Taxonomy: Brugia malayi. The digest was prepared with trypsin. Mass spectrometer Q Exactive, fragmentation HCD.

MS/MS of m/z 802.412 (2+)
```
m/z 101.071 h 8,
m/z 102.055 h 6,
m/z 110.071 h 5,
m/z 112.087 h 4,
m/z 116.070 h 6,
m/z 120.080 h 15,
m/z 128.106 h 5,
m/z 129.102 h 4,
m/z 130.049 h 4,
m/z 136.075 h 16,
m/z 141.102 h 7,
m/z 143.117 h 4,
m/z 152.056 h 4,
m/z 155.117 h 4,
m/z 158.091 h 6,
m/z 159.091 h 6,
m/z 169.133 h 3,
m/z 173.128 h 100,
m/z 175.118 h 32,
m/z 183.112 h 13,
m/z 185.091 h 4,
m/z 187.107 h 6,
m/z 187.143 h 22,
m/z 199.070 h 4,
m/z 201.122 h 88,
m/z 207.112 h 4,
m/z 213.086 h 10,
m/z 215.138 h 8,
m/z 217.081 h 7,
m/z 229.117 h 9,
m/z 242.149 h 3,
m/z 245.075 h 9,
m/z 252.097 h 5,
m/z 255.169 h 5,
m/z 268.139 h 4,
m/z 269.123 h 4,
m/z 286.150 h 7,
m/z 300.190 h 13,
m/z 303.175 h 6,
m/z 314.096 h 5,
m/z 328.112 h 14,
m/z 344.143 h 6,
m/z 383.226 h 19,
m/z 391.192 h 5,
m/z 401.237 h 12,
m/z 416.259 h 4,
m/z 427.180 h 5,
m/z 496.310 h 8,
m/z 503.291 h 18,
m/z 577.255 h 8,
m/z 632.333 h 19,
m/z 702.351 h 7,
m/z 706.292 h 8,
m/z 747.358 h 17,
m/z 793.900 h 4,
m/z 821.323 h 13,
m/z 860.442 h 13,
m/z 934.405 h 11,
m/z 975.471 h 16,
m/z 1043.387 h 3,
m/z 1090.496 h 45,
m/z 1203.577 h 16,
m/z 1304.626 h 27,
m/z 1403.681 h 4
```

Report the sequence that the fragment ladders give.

The neutral mass of the precursor (m/z 802.412, 2+) is 1602.809 Da.

Here is the y series, read from the C-terminus and starting from water plus a proton (19.018):
y1 175.118: +156.100 = R
y2 303.175: +128.057 = Q
y3 416.259: +113.084 = L/I
y4 503.291: +87.032 = S
y5 632.333: +129.042 = E
y6 747.358: +115.025 = D
y7 860.442: +113.084 = L/I
y8 975.471: +115.029 = D
y9 1090.496: +115.025 = D
y10 1203.577: +113.081 = L/I
y11 1304.626: +101.049 = T
Intact peptide (MH+) less the final y ion: 299.19 = a gap (residues unknown)

The b ions, taken from the N-terminus, build up from a proton (1.007):
b2 201.122: +200.115 = a gap that may be L/I + S, or T + V (this step gives no order)
b3 300.190: +99.068 = V
b4 401.237: +101.047 = T

Putting the steps together: [200.115]VTLDDLDESLQR. This is not a full sequence. I and L are not distinguished.

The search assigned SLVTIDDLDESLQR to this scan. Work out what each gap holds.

200.115 Da is SL, whose residues add up to 200.116.
Total: 1602.810 Da calculated, 1602.809 Da from the precursor.

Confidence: 99%
Explained peaks:
* 173.128 = a2
* 201.122 = b2
* 1090.496 = y9
* 175.118 = y1
* 1304.626 = y11
* 187.143 = internal-TI-CO
* 383.226 = b4-H2O
* 632.333 = y5
* 503.291 = y4
* 747.358 = y6
* 975.471 = y8
* 1203.577 = y10
* 183.112 = b2-H2O
* 300.190 = b3
* 860.442 = y7
* 401.237 = b4
* 229.117 = internal-ID
* 245.075 = internal-DE
* 215.138 = internal-TI
* 101.071 = immonium Q
* 496.310 = b5-H2O
* 286.150 = y2-NH3
* 217.081 = internal-ES
* 702.351 = y12(2+)
* 303.175 = y2
* 158.091 = y1-NH3
* 344.143 = internal-IDD
* 102.055 = immonium E
* 416.259 = y3
* 793.900 = parent-NH3(2+)
* 112.087 = immonium R-NH3
* 199.070 = internal-ES-H2O
* 242.149 = internal-LQ